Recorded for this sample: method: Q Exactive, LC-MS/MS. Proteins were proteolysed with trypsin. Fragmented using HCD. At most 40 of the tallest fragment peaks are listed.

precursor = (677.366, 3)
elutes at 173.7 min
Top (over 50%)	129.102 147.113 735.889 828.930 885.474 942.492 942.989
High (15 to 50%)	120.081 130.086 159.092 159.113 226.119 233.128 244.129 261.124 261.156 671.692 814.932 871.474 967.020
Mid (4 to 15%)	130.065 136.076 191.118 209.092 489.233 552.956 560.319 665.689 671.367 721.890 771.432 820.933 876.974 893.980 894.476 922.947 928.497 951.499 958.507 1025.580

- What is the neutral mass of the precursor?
  The calculation (m/z − 1.00728) × 3 returns 2029.076 Da.

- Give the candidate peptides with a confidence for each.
  1. PYIDEARRNLIEWLNK (0.99)

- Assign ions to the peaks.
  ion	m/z
y1-H2O	129.10
y1-NH3	130.09
imm(Y)	136.08
y1	147.11
imm(W)	159.09
a2	233.13
y2-NH3	244.13
b2	261.12
y2	261.16
b4	489.23
y4	560.32
b11²⁺	671.37
precursor-NH3³⁺	671.69
b12²⁺	735.89
y12²⁺	771.43
b13²⁺	828.93
b14²⁺	885.47
b15²⁺	942.49
b15²⁺ isotope	942.99
y15-NH3²⁺	958.51
y15²⁺	967.02

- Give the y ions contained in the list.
  y1, y2, y4, y12 and y15.